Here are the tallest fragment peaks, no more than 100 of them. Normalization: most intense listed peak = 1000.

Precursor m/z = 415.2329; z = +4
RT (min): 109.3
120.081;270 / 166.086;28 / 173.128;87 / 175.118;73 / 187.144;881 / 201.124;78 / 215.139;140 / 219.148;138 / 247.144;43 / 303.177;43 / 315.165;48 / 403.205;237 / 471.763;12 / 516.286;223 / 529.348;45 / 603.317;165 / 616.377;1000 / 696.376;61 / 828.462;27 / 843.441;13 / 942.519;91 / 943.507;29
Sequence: VFLRPGTGNISINNR [firm, 99%]
Modified residues: none
Molecular formula: C72H120N24O21
Calculated mass: 1656.9060 Da
Error: -2.1 ppm
Intensity explained: 36%
Bonds covered: 7 of 14
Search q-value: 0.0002
Protein: Small ribosomal subunit protein uS9 (rpsI, Q88N96)
Protein positions: 19-33
Protein's organism: Pseudomonas putida
Neutral mass: 1656.902 Da
Order taken from the database: V1-F2, L3-G8
Peak identities: 120.08 -> F immonium | 403.21 -> y3 | 516.29 -> y4 | 603.32 -> y5 | 219.15 -> a2 | 942.52 -> b9 | 175.12 -> y1 | 315.17 -> NIS internal | 247.14 -> b2 | 828.46 -> b8 | 471.76 -> b9(2+)

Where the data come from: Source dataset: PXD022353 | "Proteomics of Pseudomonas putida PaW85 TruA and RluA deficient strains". Organism(s): Pseudomonas putida KT2440. Conditions of this sample: strain: PaW85 (KT2440 isogenic); material: whole cells; genotype: rluA deletion; medium: M9 glucose + casamino acids; time: mid-log phase. Enzyme used for proteolysis: trypsin. MS instrument: LTQ Orbitrap XL.